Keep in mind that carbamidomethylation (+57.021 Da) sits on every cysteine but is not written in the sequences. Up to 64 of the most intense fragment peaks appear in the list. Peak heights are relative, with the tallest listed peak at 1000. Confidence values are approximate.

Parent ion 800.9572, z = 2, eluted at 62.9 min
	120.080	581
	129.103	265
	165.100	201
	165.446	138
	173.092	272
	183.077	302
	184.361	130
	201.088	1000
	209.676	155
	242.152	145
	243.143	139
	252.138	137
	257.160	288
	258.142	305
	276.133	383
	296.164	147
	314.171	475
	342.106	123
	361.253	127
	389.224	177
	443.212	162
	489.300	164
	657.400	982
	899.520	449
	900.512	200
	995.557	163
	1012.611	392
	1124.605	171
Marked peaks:
y4	489.300
y6	657.400
y8	899.520
y9	1012.611
b2	201.088
b3	314.171
y1-H2O	129.103
y2-H2O	257.160
y2-NH3	258.142
b2-H2O	183.077
b3-H2O	296.164
a2	173.092
internal QI	242.152
internal NK	243.143
internal FQ	276.133
immonium F	120.080
Likeliest peptide: EAIFQINKPATLQK
Estimated probability: 90%
Mods: none
Calculated mass: 1599.8984 Da
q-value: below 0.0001
Precursor neutral mass: 1599.900 Da

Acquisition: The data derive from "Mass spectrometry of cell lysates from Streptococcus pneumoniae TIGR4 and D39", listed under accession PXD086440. Organisms in this study: Streptococcus pneumoniae TIGR4 and Streptococcus pneumoniae D39. Experimental condition: strain: TIGR4; genotype: wild type; material: cell lysate; extract: size-exclusion fractions 4-5, >10 kDa, SDS-PAGE band. Proteins were proteolysed with trypsin. Note that the instrument was Q Exactive HF.